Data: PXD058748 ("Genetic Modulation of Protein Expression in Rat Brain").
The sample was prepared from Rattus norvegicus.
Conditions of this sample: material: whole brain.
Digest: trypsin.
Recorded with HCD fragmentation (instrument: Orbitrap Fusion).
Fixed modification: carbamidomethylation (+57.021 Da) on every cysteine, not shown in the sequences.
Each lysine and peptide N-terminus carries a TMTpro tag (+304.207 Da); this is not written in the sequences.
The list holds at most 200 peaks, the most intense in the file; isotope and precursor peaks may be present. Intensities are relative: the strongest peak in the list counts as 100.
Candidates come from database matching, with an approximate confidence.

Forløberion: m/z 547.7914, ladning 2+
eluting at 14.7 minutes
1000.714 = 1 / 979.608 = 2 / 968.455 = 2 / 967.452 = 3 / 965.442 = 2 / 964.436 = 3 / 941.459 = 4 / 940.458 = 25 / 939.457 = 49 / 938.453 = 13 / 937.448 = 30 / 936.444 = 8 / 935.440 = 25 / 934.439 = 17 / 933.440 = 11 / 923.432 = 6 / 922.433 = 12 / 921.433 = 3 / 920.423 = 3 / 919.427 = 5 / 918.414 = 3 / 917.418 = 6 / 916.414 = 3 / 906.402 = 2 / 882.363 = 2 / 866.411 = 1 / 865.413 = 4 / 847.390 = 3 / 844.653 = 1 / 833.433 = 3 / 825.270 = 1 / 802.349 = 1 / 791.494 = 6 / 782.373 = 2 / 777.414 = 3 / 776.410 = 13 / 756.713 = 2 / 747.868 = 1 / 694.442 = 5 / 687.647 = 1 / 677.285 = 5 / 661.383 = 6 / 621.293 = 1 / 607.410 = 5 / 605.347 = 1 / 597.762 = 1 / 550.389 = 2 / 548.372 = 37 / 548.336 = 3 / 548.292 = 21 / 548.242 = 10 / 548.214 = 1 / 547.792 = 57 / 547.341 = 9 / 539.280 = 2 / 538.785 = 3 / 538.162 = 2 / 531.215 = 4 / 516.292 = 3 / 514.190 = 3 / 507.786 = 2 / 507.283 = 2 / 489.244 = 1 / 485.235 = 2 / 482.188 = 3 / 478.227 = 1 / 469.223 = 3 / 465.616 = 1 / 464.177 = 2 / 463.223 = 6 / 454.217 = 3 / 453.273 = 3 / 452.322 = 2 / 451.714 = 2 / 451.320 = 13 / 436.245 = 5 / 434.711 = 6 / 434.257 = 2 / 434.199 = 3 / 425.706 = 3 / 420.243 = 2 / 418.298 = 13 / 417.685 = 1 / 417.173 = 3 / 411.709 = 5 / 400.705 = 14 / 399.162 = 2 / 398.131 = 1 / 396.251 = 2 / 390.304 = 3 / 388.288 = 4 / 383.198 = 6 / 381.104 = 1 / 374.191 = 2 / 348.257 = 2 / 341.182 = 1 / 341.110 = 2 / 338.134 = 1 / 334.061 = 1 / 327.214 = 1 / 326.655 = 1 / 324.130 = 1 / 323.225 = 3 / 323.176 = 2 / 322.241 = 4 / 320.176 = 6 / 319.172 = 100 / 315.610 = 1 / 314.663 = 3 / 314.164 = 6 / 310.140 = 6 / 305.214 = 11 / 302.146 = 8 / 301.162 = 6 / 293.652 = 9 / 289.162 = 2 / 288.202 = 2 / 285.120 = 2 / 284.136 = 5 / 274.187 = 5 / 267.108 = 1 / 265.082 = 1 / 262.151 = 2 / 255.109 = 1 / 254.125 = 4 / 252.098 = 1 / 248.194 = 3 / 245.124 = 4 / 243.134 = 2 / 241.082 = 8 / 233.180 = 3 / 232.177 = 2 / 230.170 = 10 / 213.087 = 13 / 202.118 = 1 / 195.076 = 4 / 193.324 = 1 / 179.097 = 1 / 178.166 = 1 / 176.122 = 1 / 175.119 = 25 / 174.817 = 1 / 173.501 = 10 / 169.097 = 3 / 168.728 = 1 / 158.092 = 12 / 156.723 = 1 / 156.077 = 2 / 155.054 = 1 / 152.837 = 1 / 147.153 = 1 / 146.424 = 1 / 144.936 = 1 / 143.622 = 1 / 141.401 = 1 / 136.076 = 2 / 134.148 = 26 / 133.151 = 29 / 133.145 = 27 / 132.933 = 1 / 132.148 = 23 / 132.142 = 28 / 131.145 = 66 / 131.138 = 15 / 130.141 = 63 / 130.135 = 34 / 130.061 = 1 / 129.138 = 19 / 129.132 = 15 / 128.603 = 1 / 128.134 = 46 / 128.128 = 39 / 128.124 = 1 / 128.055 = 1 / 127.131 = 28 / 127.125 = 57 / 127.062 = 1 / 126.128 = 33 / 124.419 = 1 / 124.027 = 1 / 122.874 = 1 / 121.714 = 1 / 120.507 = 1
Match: LENDGSR [0.90]
Mods: only the fixed ones
Calculated monoisotopic mass: 1093.5688 Da
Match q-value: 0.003
Protein: Nuclear pore complex protein Nup93 (Nup93, Q66HC5)
Precursor neutral mass: 1093.568 Da
Order not shown by the fragments: E2-N3
Peak assignments: y3 319.172; reporter ion 131.145; reporter ion 130.141; p++ 547.792; reporter ion 127.125; reporter ion 128.134; reporter ion 128.128; reporter ion 130.135; reporter ion 126.128; reporter ion 133.151; reporter ion 132.142; reporter ion 127.131; reporter ion 133.145; reporter ion 134.148; y1 175.119; reporter ion 132.148; p++ iso1 548.292; reporter ion 129.138; reporter ion 129.132; reporter ion 131.138; b1 418.298; b4 776.410; y1-NH3 158.092; intact tag 305.214; y3-NH3 302.146; y3 iso1 320.176; b3 661.383; y3-H2O 301.162; y6 677.285; y5-NH3 531.215; y2-NH3 245.124; a1 390.304; b4 iso1 777.414; y4-NH3 417.173; b5 833.433; p-H2O++ 538.785; y4 434.199; y2 262.151; y1 iso1 176.122; reporter ion 128.124